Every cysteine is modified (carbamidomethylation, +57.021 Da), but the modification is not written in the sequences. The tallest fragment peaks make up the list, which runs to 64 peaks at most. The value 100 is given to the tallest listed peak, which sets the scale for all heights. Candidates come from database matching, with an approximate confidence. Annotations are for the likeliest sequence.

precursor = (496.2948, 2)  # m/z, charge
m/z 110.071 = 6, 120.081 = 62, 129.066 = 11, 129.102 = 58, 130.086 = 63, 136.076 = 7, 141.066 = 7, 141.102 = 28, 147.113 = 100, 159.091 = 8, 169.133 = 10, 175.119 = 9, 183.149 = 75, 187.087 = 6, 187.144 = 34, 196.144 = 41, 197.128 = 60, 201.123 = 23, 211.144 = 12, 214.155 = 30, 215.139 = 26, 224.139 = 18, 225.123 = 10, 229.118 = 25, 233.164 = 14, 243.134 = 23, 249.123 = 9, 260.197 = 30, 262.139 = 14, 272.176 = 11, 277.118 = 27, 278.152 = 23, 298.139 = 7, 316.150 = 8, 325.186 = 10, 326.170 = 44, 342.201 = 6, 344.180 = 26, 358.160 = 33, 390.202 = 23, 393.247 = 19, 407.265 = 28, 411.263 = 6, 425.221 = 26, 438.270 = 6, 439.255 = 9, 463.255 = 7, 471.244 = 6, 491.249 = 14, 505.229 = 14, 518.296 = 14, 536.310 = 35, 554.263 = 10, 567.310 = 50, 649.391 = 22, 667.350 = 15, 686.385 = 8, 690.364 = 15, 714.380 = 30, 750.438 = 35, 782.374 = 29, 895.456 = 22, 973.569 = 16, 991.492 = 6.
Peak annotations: {"y1": 147.113, "y2": 260.197, "y3": 407.265, "y4": 536.310, "y5": 649.391, "y6": 750.438, "y1-H2O": 129.102, "y1-NH3": 130.086, "y4-H2O": 518.296, "b2-H2O": 224.139, "b2-NH3": 225.123, "b3-H2O": 325.186, "b3-NH3": 326.170, "b4-H2O": 438.270, "b4-NH3": 439.255, "b5-H2O": 567.310, "b6-H2O": 714.380, "a2": 214.155, "internal LT-CO": 187.144, "internal LT-H2O": 197.128, "internal LT": 215.139, "internal LE": 243.134, "internal EF-CO": 249.123, "internal EF": 277.118, "internal TLE": 344.180, "internal LEF": 390.202, "internal TLEF": 491.249, "Imm-F": 120.081}
Match: QLTLEFIK
Reliability: 99%
Mods: none
Formula: C47H78N10O13
Theoretical neutral mass: 990.5750 Da
Precursor mass error: +0.1 ppm
Intensity explained: 61%
Neutral mass: 990.575 Da
Order not shown by the fragments: Q1-L2

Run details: Species listed for the study: Spodoptera frugiperda and Trichoplusia ni. Recorded for this sample: strain: Sf21; material: cells; extract: tryptic peptides, high pH reversed-phase prefractionated; method: MaxQuant Andromeda peak list, HCD FTMS. Cleavage enzyme: trypsin. Processing: isotope clusters collapsed and converted to charge 1; other peaks left as measured.